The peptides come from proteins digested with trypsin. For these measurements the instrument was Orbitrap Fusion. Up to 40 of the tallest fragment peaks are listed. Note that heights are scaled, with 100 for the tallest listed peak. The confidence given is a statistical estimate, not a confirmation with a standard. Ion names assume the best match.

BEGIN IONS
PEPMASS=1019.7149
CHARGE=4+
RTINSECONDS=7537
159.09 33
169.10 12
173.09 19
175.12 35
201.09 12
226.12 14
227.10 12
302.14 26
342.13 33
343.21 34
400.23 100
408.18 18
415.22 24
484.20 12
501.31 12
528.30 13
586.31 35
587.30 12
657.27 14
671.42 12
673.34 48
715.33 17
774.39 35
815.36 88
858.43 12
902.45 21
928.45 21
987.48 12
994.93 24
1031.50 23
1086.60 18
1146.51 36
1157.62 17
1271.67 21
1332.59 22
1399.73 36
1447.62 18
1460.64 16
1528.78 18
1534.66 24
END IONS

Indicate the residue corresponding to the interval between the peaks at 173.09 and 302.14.
Observed 129.05, residue mass 129.04, matched to glutamate (E).

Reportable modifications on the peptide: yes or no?
Yes, this peptide carries carbamidomethylation on C6.

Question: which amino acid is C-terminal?
The residue is arginine (R).

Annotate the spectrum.
y1 175.12
y3 343.21
y4 400.23
y5 586.31
y6 673.34
y7 774.39
y8 902.45
y9 1031.50
y10 1146.51
y11 1332.59
y12 1447.62
y13 1534.66
y17++ 994.93
b2 173.09
b3 302.14
b4 415.22
b5 528.30
b8 858.43
b9 987.48
b14 1460.64
y14-H2O++ 815.36
internal PA 169.10
internal AE 201.09
internal GPA 226.12
internal PE 227.10
internal PED 342.13
internal PEDLSD 657.27
imm W 159.09

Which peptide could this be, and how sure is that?
TAELLC[Carbamidomethyl]GLETGEEGPAITGSTPEDLSDWDEQTSWGPAR - firm
Looks chimeric with: VLADLEGANADQTAGINIVR (2+), giving y4 501.31, y6 671.42, y11 1157.62, y12 1271.67, y14 1399.73, y15 1528.78